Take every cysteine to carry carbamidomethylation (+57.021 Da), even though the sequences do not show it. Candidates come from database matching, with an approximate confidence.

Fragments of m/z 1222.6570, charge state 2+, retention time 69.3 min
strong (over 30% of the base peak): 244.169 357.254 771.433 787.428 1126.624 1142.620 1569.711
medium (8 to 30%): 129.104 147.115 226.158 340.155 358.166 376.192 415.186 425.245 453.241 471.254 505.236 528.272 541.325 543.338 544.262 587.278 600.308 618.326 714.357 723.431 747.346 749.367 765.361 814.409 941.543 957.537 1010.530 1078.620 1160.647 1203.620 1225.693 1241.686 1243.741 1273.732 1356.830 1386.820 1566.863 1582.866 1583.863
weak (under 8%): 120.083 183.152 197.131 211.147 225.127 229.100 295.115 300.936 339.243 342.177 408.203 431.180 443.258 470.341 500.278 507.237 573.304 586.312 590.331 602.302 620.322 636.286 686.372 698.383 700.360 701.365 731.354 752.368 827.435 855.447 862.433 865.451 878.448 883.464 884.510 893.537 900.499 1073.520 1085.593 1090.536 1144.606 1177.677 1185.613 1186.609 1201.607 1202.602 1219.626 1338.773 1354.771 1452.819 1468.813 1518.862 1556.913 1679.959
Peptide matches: {"ELDLFMINNLVGQGLPM[+15.9949]WLPK": 0.90, "ELDLFM[+15.9949]INNLVGQGLPMWLPK": 0.05}
Mods: oxidation on M17
Theoretical neutral mass: 2443.2644 Da
Precursor mass error: +14.3 ppm
Backbone bonds with an ion: 17 of 20
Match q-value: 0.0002
Species: Brochothrix thermosphacta
Order taken from the database: E1-D3, P16-M17
Assigned peaks for the leading candidate: {"147.115": "y1", "244.169": "y2", "357.254": "y3", "543.338": "y4", "787.428": "y6", "900.499": "y7", "957.537": "y8", "1085.593": "y9", "1142.620": "y10", "1241.686": "y11", "1354.771": "y12", "1468.813": "y13", "1582.866": "y14", "358.166": "b3", "471.254": "b4", "618.326": "b5", "749.367": "b6", "1090.536": "b9", "1203.620": "b10", "129.104": "y1-H2O", "226.158": "y2-H2O", "339.243": "y3-H2O", "723.431": "y6-CH4SO", "893.537": "y8-CH4SO", "1078.620": "y10-CH4SO", "1518.862": "y14-CH4SO", "225.127": "b2-H2O", "340.155": "b3-H2O", "453.241": "b4-H2O", "600.308": "b5-H2O", "731.354": "b6-H2O", "1073.520": "b9-NH3", "1185.613": "b10-H2O", "1186.609": "b10-NH3", "443.258": "a4", "590.331": "a5", "183.152": "int. LP-CO", "211.147": "int. LP", "376.192": "int. DLF", "431.180": "int. PM[+15.9949]W", "507.237": "int. DLFM", "120.083": "Imm-F", "1583.863": "y14+i"}

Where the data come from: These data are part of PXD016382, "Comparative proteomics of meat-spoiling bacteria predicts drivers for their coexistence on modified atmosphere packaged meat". The sample: material: bacterial cells; medium: meat simulation medium; time: exponential growth phase. Digestion of the proteins employed trypsin. The peptide ions were fragmented by HCD; the mass spectrometer was Q Exactive HF-X.